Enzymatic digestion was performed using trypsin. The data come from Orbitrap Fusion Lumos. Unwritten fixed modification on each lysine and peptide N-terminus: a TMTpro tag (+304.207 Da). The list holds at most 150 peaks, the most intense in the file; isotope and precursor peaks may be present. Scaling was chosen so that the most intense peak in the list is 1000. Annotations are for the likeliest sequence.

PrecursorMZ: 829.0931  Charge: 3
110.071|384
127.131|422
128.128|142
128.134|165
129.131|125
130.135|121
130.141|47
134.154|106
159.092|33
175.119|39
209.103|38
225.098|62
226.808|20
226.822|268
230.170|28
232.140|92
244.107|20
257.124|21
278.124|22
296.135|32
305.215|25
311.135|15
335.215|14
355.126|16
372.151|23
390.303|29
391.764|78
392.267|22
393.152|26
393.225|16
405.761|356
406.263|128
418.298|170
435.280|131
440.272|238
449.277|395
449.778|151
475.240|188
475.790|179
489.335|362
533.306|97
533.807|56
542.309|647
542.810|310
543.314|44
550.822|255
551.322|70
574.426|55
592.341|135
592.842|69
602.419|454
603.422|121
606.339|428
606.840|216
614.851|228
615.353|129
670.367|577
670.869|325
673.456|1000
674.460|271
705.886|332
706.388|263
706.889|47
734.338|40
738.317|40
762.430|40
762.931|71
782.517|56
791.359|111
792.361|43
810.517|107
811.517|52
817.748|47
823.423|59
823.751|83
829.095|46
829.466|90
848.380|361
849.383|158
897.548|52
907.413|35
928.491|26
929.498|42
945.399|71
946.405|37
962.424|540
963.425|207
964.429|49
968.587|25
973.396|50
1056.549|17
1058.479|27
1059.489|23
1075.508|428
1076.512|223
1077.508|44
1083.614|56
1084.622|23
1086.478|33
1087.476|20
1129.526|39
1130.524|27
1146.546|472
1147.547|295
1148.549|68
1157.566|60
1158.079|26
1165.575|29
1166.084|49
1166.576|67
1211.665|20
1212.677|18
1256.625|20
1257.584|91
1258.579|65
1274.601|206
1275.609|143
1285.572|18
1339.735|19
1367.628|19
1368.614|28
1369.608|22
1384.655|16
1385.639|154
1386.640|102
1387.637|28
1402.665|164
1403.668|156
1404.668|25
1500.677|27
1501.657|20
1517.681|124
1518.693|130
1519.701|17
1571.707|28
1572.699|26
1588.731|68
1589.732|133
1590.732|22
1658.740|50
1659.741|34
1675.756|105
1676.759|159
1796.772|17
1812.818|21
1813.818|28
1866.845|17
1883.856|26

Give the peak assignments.
110.071 [H immonium] | 127.131 [reporter ion] | 128.128 [reporter ion] | 128.134 [reporter ion] | 129.131 [reporter ion] | 130.135 [reporter ion] | 130.141 [reporter ion] | 134.154 [reporter ion] | 159.092 [W immonium] | 175.119 [y1] | 209.103 [internal AH] | 225.098 [internal HS] | 232.140 [y2] | 244.107 [internal GW] | 257.124 [internal QQ] | 278.124 [internal AHS-H2O] | 296.135 [internal AHS] | 305.215 [whole tag] | 372.151 [internal DQQ] | 390.303 [a1] | 393.225 [internal AIAH] | 405.761 [b5^2+] | 406.263 [b5^2+ iso1] | 418.298 [b1] | 440.272 [b6-H2O^2+] | 449.277 [b6^2+] | 449.778 [b6^2+ iso1] | 475.240 [y4] | 475.790 [b7-H2O^2+] | 489.335 [b2] | 533.306 [b8-H2O^2+] | 533.807 [b8-H2O^2+ iso1] | 542.309 [b8^2+] | 542.810 [b8^2+ iso1] | 543.314 [b8^2+ iso2] | 574.426 [a3] | 602.419 [b3] | 603.422 [b3 iso1] | 606.339 [b9^2+] | 606.840 [b9^2+ iso1] | 670.367 [b10^2+] | 670.869 [b10^2+ iso1] | 673.456 [b4] | 674.460 [b4 iso1] | 705.886 [b11^2+] | 706.388 [b11^2+ iso1] | 706.889 [b11^2+ iso2] | 734.338 [y6] | 762.430 [b12^2+] | 762.931 [b12^2+ iso1] | 782.517 [a5] | 791.359 [y7] | 792.361 [y7 iso1] | 810.517 [b5] | 811.517 [b5 iso1] | 823.423 [parent-NH3^3+] | 823.751 [parent-NH3^3+ iso1] | 829.095 [parent^3+] | 848.380 [y8] | 849.383 [y8 iso1] | 897.548 [b6] | 945.399 [y9-NH3] | 946.405 [y9-NH3 iso1] | 962.424 [y9] | 963.425 [y9 iso1] | 964.429 [y9 iso2] | 968.587 [b7] | 1058.479 [y10-NH3] | 1059.489 [y10-NH3 iso1] | 1075.508 [y10] | 1076.512 [y10 iso1] | 1077.508 [y10 iso2] | 1083.614 [b8] | 1084.622 [b8 iso1] | 1129.526 [y11-NH3] | 1130.524 [y11-NH3 iso1] | 1146.546 [y11] | 1147.547 [y11 iso1] | 1148.549 [y11 iso2] | 1211.665 [b9] | 1212.677 [b9 iso1] | 1257.584 [y12-NH3] | 1258.579 [y12-NH3 iso1] | 1274.601 [y12] | 1275.609 [y12 iso1] | 1339.735 [b10] | 1385.639 [y13-NH3] | 1386.640 [y13-NH3 iso1] | 1387.637 [y13-NH3 iso2] | 1402.665 [y13] | 1403.668 [y13 iso1] | 1404.668 [y13 iso2] | 1500.677 [y14-NH3] | 1517.681 [y14] | 1518.693 [y14 iso1] | 1519.701 [y14 iso2] | 1571.707 [y15-NH3] | 1572.699 [y15-NH3 iso1] | 1588.731 [y15] | 1658.740 [y16-NH3] | 1659.741 [y16-NH3 iso1] | 1675.756 [y16] | 1676.759 [y16 iso1] | 1812.818 [y17] | 1813.818 [y17 iso1] | 1866.845 [y18-NH3] | 1883.856 [y18]

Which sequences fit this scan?
LAIAHSADQQALNGGQMGWGR
Estimated probability: 0.99

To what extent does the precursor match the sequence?
Using the theoretical m/z of 829.0945, one obtains an error of -1.7 ppm.

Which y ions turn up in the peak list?
y1, y2, y4, y6, y7, y8, y9, y10, y11, y12, y13, y14, y15, y16, y17 and y18.

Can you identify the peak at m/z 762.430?
mz=762.430; ion=b12^2+; description=the first 12 residues (LAIAHSADQQAL), charge 2+

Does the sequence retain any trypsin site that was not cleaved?
No.